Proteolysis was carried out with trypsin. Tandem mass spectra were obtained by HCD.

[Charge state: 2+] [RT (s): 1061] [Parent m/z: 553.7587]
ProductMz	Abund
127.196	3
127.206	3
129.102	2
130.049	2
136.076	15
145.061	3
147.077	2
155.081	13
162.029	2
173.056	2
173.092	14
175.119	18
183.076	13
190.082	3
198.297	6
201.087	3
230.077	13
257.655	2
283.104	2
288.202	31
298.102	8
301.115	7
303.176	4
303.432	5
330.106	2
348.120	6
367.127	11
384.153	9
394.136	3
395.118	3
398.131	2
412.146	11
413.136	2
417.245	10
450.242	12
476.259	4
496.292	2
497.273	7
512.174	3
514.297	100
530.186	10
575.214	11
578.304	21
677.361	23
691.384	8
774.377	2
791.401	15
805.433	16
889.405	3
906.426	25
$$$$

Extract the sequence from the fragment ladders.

Since the precursor at m/z 553.7587 has charge 2+, its neutral mass is 1105.503 Da.

y ladder, read from the C-terminal end, beginning with water plus a proton (19.018):
y1 175.119: +156.101 = R
y2 288.202: +113.083 = L/I
y3 417.245: +129.043 = E
y4 514.297: +97.052 = P
y5 677.361: +163.064 = Y
y6 791.401: +114.040 = N
y7 906.426: +115.025 = D
From the final y ion to the whole peptide (MH+): 200.08 = a gap (could be A + E, in either order)

Combined: {200.08}DNYPELR. These steps give only the mass of each gap. Read L as L or I.

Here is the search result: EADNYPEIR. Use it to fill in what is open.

The gap of 200.08 is EA, calculated 200.080.
Its calculated mass is 1105.504 Da, and the precursor gives 1105.503.

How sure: confident
Fragment matches:
  136.076 imm(Y)
  173.092 a2+
  175.119 y1+
  183.076 b2-H2O+
  201.087 b2+
  230.077 int. DN
  257.655 y4++
  288.202 y2+
  298.102 b3-H2O+
  301.115 int. ADN
  412.146 b4-H2O+
  417.245 y3+
  496.292 y4-H2O+
  497.273 y4-NH3+
  514.297 y4+
  575.214 b5-H2O+
  677.361 y5+
  774.377 y6-NH3+
  791.401 y6+
  889.405 y7-NH3+
  906.426 y7+